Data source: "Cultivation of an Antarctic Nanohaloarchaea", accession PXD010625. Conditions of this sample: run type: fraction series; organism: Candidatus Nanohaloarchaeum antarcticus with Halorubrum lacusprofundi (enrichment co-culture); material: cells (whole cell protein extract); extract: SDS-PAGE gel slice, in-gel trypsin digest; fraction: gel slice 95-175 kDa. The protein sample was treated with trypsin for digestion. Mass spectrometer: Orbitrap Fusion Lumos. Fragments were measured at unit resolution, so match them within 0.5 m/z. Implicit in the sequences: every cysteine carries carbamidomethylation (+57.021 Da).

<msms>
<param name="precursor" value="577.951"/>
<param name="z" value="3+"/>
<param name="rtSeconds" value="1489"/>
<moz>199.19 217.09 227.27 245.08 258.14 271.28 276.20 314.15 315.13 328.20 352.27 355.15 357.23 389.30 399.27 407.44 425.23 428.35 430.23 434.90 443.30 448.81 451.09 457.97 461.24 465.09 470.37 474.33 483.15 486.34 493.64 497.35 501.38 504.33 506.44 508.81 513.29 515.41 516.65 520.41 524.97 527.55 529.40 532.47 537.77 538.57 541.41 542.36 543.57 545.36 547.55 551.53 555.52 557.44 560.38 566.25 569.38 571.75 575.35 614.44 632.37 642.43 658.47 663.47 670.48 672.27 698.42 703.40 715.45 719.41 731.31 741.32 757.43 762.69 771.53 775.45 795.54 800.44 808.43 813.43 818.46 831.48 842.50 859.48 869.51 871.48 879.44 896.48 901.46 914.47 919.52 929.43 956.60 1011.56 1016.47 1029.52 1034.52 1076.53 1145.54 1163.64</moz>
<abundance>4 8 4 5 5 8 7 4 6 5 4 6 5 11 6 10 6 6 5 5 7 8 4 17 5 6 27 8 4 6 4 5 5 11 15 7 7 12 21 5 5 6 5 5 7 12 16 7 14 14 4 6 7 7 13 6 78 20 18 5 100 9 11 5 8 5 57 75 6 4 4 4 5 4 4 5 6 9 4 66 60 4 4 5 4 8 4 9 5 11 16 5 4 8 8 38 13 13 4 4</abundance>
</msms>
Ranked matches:
1. LREAVEDTDAGADIEK: 99%
Modifications: none
Elemental formula: C71H118N20O30
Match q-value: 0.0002
Measured neutral mass: 1730.831 Da
Order taken from the database: L1-E3, E15-K16
Matched peaks:
mz,ion
258.14,y2-H2O
276.20,y2
389.30,y3
399.27,b3
407.44,b7²⁺
457.97,b8²⁺
470.37,b4
486.34,y4-H2O
504.33,y4
506.44,b9-H2O²⁺
515.41,b9²⁺
541.41,a5
569.38,b5
575.35,y5
632.37,y6
658.47,y13-H2O²⁺
670.48,a6
698.42,b6
703.40,y7
800.44,y8-H2O
813.43,b7
818.46,y8
896.48,b8-H2O
914.47,b8
919.52,y9
1011.56,b9-H2O
1029.52,b9
1034.52,y10
1163.64,y11